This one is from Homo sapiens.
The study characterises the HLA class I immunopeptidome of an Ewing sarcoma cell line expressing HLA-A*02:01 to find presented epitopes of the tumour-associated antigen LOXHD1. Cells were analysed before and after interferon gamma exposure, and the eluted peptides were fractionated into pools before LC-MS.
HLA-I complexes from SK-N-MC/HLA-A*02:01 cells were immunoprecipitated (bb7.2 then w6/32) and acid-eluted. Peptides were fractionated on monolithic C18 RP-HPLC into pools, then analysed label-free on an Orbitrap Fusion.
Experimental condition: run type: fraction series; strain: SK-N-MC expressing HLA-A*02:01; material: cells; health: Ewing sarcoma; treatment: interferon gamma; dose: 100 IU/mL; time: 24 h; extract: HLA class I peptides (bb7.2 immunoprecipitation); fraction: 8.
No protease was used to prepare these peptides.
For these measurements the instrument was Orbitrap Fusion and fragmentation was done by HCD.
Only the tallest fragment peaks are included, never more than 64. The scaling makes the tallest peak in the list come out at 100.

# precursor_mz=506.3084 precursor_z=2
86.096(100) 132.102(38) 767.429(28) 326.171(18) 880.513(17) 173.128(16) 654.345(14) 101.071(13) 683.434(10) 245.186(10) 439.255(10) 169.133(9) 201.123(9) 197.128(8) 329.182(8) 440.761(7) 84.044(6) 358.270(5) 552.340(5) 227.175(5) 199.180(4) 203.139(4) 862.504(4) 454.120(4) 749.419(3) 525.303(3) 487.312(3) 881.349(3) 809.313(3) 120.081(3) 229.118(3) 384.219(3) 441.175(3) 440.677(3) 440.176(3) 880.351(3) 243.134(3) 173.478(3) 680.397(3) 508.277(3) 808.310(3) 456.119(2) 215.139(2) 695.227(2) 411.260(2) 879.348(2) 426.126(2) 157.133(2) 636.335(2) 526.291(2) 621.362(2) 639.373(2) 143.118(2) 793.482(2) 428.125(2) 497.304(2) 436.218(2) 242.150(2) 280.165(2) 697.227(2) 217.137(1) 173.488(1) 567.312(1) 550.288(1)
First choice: SLQPVELLL (confidence 99%)
Modifications: none
Chemical formula: C47H82N10O14
Monoisotopic mass: 1010.6012 Da
Precursor mass error: +1.0 ppm
Backbone bonds with an ion: 6 of 8
Protein's organism: Homo sapiens
Order not shown by the fragments: S1-L2, P4-V5
What each peak is: 84.044 immonium E-H2O, 86.096 immonium L/I, 101.071 immonium Q, 132.102 y1, 169.133 internal-PV-CO, 173.128 a2, 197.128 internal-PV, 201.123 b2, 215.139 internal-EL-CO, 227.175 y2-H2O, 229.118 internal-VE, 242.150 internal-LQ, 243.134 internal-EL, 245.186 y2, 326.171 internal-PVE, 329.182 b3, 358.270 y3, 439.255 internal-PVEL, 487.312 y4, 497.304 parent-H2O(2+), 508.277 b5-NH3, 525.303 b5, 552.340 internal-PVELL, 636.335 b6-H2O, 654.345 b6, 683.434 y6, 749.419 b7-H2O, 767.429 b7, 793.482 y7-H2O, 862.504 b8-H2O, 880.513 b8